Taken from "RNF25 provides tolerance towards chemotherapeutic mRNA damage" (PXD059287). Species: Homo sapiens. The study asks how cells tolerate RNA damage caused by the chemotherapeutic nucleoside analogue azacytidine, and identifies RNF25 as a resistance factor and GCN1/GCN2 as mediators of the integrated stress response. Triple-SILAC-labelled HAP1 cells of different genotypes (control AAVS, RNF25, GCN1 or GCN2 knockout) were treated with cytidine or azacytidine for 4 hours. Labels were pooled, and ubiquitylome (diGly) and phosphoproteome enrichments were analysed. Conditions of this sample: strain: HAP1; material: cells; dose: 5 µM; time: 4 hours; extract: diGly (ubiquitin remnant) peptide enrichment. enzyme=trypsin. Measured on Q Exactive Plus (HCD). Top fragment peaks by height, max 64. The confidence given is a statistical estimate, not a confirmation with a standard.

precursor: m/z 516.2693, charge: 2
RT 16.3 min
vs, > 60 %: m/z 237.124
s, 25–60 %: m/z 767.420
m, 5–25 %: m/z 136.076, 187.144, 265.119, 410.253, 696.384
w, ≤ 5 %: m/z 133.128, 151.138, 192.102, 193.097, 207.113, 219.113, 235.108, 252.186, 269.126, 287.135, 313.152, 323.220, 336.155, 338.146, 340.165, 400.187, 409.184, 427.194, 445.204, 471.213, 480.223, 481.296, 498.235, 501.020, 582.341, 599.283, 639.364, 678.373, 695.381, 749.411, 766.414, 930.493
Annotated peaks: y1 at 151.14, y2 at 252.19, y3 at 323.22, y4 at 410.25, y5 at 481.30, y6 at 582.34, y7 at 639.36, y8 at 696.38, y9 at 767.42, y10 at 930.49, b2 at 265.12, b3 at 336.16, y1-H2O at 133.13, y8-H2O at 678.37, y9-H2O at 749.41, a2 at 237.12, YA-CO internal at 207.11, YA internal at 235.11, AGGT internal at 287.14, Imm-Y at 136.08
Peptide call: TYAGGTASATK(+4.03) - 0.99
Mods: a SILAC label on K11
Elemental formula: C43H66[2H]4N12O17
Calculated mass: 1030.5233 Da
Error: +0.7 ppm
Matched intensity: 85%
Bonds covered: 10 of 10
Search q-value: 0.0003
Protein: Isoform 5 of Calpastatin (CAST, P20810-5)
Protein's organism: Homo sapiens
Measured neutral mass: 1030.524 Da